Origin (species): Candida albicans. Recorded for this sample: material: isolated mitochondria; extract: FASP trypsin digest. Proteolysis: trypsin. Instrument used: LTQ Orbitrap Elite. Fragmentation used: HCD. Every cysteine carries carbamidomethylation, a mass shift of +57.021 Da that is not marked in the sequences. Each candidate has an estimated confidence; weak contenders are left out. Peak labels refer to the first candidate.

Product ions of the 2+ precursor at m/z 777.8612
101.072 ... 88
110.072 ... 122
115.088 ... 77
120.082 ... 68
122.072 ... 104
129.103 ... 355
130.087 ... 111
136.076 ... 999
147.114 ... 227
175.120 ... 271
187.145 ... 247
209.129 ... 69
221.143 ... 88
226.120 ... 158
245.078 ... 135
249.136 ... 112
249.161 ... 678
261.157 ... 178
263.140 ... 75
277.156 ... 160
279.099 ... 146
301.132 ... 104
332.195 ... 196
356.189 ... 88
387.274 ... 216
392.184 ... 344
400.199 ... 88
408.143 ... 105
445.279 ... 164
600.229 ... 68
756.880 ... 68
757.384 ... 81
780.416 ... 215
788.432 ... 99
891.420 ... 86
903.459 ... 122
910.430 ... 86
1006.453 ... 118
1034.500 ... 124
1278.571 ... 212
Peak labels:
147.114,y1
261.157,y2
332.195,y3
445.279,y4
788.432,y7
903.459,y8
1034.500,y9
1278.571,y11
277.156,b2
392.184,b3
129.103,y1-H2O
130.087,y1-NH3
249.161,a2
245.078,int(DE)
279.099,int(YD)
408.143,int(YDE)
101.072,immonium Q
136.076,immonium Y
Possible identities:
1. IYDEMDNTQLANK - firm
Modifications: none
Calculated mass: 1553.7032 Da
Precursor error: +3.0 ppm
Cleavages seen: 9 of 12
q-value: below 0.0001
From protein: ATPase expression protein 2, mitochondrial (CAALFM_C306740WA, Q5ADL2)
Organism: Candida albicans
Precursor neutral mass: 1553.708 Da